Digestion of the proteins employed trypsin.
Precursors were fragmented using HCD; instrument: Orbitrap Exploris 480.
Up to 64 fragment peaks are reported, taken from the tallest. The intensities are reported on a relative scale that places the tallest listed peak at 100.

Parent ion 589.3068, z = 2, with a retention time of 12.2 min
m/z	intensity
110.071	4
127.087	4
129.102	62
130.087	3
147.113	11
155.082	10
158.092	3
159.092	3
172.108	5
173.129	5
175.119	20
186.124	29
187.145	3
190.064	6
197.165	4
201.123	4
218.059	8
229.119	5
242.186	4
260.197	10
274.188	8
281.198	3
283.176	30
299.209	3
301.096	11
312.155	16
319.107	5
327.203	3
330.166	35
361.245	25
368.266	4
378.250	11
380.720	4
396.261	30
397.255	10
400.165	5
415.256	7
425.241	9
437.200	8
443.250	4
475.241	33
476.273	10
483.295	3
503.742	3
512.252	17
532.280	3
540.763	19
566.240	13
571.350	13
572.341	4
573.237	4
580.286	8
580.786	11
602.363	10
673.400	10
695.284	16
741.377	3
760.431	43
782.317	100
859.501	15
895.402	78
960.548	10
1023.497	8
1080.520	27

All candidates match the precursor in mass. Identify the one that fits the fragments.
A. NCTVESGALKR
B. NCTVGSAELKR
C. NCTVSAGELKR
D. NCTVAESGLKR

Select C (NCTVSAGELKR).

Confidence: 0.99
What each peak is: y1 175.119, y5 602.363, y6 673.400, y7 760.431, y7^2 380.720, y8 859.501, y9 960.548, y10^2 532.280, b2 218.059, b3 319.107, y1-NH3 158.092, b3-H2O 301.096, b4-H2O 400.165, a2 190.064, prec-NH3^2 580.786